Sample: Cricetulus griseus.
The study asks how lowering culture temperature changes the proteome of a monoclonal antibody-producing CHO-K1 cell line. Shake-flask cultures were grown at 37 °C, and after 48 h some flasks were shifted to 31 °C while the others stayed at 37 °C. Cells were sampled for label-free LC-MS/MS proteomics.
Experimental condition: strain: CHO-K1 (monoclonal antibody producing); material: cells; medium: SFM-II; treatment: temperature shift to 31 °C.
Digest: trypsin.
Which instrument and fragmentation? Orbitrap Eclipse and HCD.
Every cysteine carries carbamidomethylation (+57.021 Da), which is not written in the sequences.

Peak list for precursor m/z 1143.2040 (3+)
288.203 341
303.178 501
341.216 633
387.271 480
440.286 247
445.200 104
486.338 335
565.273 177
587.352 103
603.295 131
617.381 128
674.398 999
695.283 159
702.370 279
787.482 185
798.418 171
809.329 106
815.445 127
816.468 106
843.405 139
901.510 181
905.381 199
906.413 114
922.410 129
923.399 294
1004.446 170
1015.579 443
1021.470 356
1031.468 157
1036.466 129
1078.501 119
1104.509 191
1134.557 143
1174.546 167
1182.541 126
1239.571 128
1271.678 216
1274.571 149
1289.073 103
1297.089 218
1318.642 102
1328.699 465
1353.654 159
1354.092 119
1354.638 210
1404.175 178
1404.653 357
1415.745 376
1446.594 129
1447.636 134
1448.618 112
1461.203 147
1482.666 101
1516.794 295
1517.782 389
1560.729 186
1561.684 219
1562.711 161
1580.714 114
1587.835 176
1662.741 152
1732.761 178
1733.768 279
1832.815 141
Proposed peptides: {"FDPFMNLVIDECVEMATSGQQNNIGMVVIR": 0.90}
PTMs: only the fixed ones
Elemental formula: C147H235N39O47S4
Precursor mass error: -5.2 ppm
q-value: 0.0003
Explained peaks:
  288.20 y2
  387.27 y3
  440.29 int(NLVI)
  486.34 y4
  603.30 int(PFMNL)
  617.38 y5
  674.40 y6
  787.48 y7
  1015.58 y9
  1174.55 b10-H2O
  1271.68 y11
  1328.70 y12
  1415.75 y13
  1461.20 y26++
  1516.79 y14
  1562.71 b13-H2O
  1580.71 b13
  1587.84 y15